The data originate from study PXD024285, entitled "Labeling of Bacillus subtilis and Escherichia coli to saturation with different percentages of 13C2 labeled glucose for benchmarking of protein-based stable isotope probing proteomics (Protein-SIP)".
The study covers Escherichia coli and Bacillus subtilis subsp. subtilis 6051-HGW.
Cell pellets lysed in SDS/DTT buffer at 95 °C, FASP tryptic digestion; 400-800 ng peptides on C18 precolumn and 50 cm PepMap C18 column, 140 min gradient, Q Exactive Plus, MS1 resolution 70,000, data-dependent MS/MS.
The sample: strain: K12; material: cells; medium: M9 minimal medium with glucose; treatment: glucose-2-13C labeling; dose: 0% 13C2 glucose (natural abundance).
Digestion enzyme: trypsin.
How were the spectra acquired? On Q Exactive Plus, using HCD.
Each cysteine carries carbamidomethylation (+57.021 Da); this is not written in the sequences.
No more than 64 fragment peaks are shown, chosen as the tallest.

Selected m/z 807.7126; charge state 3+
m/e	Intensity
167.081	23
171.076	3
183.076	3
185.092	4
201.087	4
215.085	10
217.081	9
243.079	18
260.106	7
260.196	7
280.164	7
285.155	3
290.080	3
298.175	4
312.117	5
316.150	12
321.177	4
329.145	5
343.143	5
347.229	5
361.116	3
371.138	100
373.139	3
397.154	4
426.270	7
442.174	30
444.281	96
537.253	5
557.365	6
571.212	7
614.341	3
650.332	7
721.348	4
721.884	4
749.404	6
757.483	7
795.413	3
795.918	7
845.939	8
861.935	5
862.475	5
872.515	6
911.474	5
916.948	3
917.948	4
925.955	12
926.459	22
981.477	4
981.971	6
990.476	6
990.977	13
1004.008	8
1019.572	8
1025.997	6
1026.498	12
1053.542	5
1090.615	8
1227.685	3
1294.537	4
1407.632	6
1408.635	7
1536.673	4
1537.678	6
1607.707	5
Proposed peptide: (-17.03)-QMQAECTFTNHAFDSLIPSLK
Confidence: firm, 99%
Mods: cyclisation to pyroglutamate on the N-terminus
Monoisotopic mass: 2420.1141 Da
Precursor mass error: +0.8 ppm
Intensity explained: 80%
Bond coverage: 16 of 20
Source protein: ABC transporter arginine-binding protein 1 (artJ, P30860)
Location: 57-77
Residues whose order the peaks leave open: Q1-M2, T9-N10, S15-L16, L20-K21
Peak assignments: y2+ = 260.196; y3+ = 347.229; y4+ = 444.281; y5+ = 557.365; y7+ = 757.483; y8+ = 872.515; y9+ = 1019.572; y10+ = 1090.615; y11+ = 1227.685; y11++ = 614.341; y13++ = 721.884; y14++ = 795.413; y15++ = 845.939; y16++ = 925.955; y17++ = 990.476; y18++ = 1025.997; b2+ = 243.079; b3+ = 371.138; b4+ = 442.174; b5+ = 571.212; y4-H2O+ = 426.270; y16-H2O++ = 916.948; y17-H2O++ = 981.477; y17-NH3++ = 981.971; a2+ = 215.085; a3+ = 343.143; internal-PS-H2O = 167.081; internal-AE-H2O = 183.076; internal-PS = 185.092; internal-AE = 201.087; internal-MQ = 260.106; internal-IPS-H2O = 280.164; internal-EC = 290.080; internal-IPS = 298.175; internal-DSL = 316.150; internal-QAE = 329.145; internal-AEC = 361.116; y16++ isotope = 926.459; y17++ isotope = 990.977; y18++ isotope = 1026.498